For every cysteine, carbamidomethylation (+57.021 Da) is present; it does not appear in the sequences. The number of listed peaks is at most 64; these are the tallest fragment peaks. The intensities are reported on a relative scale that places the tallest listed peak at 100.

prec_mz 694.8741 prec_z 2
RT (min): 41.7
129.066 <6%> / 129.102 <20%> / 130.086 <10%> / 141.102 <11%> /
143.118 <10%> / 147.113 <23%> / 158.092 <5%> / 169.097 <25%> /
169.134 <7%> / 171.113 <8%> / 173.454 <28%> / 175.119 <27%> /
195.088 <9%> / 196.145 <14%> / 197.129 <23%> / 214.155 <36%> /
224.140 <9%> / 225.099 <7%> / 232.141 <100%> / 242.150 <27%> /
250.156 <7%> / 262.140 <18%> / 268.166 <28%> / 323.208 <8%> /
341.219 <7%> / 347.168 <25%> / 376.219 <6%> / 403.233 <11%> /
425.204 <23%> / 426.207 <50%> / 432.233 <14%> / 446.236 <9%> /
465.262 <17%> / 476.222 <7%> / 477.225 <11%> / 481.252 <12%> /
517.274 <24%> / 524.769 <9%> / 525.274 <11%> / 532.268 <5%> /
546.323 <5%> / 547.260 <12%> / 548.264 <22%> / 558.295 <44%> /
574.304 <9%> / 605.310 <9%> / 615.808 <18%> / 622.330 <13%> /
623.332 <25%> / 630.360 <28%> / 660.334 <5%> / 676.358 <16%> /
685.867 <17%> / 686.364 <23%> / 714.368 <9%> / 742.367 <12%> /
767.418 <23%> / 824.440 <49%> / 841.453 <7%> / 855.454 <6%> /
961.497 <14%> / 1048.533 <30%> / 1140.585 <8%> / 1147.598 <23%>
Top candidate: QIVSHGHIAVN[Deamidated]GR
Conf.: 0.99
Calculated mass: 1387.7320 Da
Precursor mass error: +1.2 ppm
Backbone bonds with an ion: 11 of 12
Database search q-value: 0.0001
Protein's organism: Fusobacterium nucleatum
Precursor neutral mass: 1387.734 Da
Annotation: internal-AV-CO 143.118, y(1)-NH3 158.092, internal-AV 171.113, y(1) 175.119, internal-HG 195.088, a(2) 214.155, b(2)-H2O 224.140, internal-SH 225.099, y(2) 232.141, b(2) 242.150, b(3)-H2O 323.208, b(3) 341.219, y(3) 347.168, y(4) 446.236, y(9)^2 481.252, y(5) 517.274, y(10)^2 524.769, y(10)^2 iso1 525.274, y(11)^2 574.304, b(6)-NH3 605.310, b(6) 622.330, y(6) 630.360, precursor-H2O^2 685.867, precursor-NH3^2 686.364, b(7)-NH3 742.367, y(7) 767.418, y(8) 824.440, b(8)-NH3 855.454, y(9) 961.497, y(10) 1048.533, b(11)-NH3 1140.585, y(11) 1147.598

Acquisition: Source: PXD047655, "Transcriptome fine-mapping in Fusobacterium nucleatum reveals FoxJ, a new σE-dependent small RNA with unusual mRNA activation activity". The sample was taken from Fusobacterium nucleatum subsp. nucleatum ATCC 23726. Experimental condition: strain: ATCC 23726; material: cells; genome: NZ_CP028109.1. Digested with trypsin. How were the spectra acquired? On Orbitrap Fusion, using HCD.